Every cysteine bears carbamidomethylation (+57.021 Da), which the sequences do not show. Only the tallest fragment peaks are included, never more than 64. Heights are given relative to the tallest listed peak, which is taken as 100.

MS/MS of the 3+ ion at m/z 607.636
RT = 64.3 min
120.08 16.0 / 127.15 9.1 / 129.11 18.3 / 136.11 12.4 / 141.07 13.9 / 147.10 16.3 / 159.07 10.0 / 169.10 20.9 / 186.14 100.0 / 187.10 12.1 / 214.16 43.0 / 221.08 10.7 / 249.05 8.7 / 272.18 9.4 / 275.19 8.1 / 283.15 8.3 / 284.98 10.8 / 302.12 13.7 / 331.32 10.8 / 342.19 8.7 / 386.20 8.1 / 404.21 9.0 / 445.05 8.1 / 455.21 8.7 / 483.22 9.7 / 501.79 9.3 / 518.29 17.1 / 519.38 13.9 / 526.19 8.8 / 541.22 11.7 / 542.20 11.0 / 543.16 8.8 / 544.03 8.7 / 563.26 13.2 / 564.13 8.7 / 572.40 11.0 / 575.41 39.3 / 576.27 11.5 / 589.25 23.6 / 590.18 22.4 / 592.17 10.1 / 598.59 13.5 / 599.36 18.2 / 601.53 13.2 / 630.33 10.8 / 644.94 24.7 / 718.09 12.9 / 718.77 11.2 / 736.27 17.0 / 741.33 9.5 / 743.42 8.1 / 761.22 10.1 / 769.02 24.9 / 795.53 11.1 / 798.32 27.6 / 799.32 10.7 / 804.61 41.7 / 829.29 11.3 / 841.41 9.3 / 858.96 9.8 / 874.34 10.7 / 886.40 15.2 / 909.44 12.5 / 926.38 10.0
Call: NVATFYAQQGSLHEQK
Chance of being right: 0.99
Modifications: none | Molecular formula: C80H121N23O26 | Intensity explained: 44% | Source protein: NEDD4-binding protein 2-like 2 (N4bp2, F8VQG7) | Protein positions: 1558-1573 | Organism: Mus musculus | Measured neutral mass: 1819.886 Da
Fragment annotation: 186.14 [a2], 214.16 [b2], 804.61 [y14^2], 575.41 [b11-H2O^2], 798.32 [y7], 769.02 [y13^2], 644.94 [y11^2], 147.10 [y1], 120.08 [Imm-F], 563.26 [y10^2], 136.11 [Imm-Y], 541.22 [y4], 799.32 [y7 M+1], 926.38 [y8], 741.33 [y6], 404.21 [y3], 275.19 [y2], 386.20 [b4]

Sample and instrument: The sample material stems from Mus musculus. The sample: material: foetal testis; time: embryonic day 16.5; genotype: Spocd1 HA-tagged (Spocd1HA/+); treatment: benzonase; extract: anti-HA immunoprecipitation. The peptides result from digestion with trypsin. Acquisition details: instrument Orbitrap Fusion Lumos, fragmentation HCD. MS2 resolution: low (0.5 m/z tolerance).